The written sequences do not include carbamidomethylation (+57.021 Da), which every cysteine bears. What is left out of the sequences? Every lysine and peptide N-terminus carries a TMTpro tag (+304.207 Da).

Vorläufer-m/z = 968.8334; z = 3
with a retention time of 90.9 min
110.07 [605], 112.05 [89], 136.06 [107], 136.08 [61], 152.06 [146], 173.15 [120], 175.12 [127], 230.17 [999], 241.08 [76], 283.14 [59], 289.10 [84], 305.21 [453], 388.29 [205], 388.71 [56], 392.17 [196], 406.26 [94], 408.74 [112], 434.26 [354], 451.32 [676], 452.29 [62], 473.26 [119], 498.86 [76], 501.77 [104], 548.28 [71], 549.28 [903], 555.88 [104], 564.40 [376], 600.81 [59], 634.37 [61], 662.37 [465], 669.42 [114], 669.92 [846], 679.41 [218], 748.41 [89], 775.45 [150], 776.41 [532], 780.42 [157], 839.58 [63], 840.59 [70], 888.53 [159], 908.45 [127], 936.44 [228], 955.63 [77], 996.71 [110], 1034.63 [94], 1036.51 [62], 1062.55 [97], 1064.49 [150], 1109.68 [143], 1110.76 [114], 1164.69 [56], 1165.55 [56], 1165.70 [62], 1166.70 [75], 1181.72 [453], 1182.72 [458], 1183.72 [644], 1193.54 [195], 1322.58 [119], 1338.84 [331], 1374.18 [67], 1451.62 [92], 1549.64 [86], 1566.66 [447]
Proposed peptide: EDLNCQEEEDPMNKLK (high, 99%)
Formula: C104[13C]21H205N25[15N]6O42S2; Matched intensity: 54%; Bonds covered: 14 of 15; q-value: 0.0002; Protein: Eukaryotic translation initiation factor 3 subunit G (EIF3G, O75821); Protein positions: 135-150; Organism: Homo sapiens; Order taken from the database: P11-M12
Interpreted peaks:
289.10 → int(CQ)
305.21 → whole tag
406.26 → a1+
434.26 → b1+
451.32 → y1+
498.86 → y3++
549.28 → b2+
555.88 → y4++
564.40 → y2+
634.37 → a3+
662.37 → b3+
669.92 → y6++
748.41 → a4+
775.45 → int(PMNK)
776.41 → b4+
888.53 → int(PMNKL)
908.45 → a5+
936.44 → b5+
996.71 → y3+
1036.51 → a6+
1064.49 → b6+
1165.55 → a7+
1193.54 → b7+
1322.58 → b8+
1338.84 → y6+
1451.62 → b9+
1549.64 → b10-NH3+
1566.66 → b10+

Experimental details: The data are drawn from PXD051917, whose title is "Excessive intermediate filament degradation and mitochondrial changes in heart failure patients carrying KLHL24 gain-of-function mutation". Organism of origin: Homo sapiens. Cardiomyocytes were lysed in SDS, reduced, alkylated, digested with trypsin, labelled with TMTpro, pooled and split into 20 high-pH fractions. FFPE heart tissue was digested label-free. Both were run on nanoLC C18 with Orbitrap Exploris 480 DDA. Digestion enzyme: trypsin. Instrument = Orbitrap Exploris 480; fragmentation = HCD.